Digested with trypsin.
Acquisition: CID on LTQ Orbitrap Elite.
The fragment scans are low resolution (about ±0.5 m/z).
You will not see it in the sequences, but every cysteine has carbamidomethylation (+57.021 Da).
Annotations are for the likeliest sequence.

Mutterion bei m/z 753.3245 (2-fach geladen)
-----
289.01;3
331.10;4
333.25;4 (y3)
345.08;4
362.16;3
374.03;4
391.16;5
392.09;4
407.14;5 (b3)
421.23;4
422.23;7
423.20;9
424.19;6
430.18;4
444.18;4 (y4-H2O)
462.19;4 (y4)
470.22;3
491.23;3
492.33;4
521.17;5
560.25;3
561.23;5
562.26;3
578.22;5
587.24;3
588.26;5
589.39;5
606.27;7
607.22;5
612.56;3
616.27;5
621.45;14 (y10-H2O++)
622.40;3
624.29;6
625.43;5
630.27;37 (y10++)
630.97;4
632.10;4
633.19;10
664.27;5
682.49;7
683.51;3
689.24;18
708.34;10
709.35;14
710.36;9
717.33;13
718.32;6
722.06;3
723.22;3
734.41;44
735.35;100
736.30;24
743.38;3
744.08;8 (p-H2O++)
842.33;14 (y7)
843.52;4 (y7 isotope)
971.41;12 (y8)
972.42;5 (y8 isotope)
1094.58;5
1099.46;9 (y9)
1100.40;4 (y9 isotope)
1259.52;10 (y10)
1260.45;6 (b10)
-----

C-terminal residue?
Residue: lysine (K).

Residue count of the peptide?
The peptide is 12 residues long.

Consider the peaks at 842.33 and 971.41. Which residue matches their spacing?
The separation is 129.08, consistent with glutamate (E) at residue mass 129.04.

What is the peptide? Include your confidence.
1. FVCQECGYESVK (99%)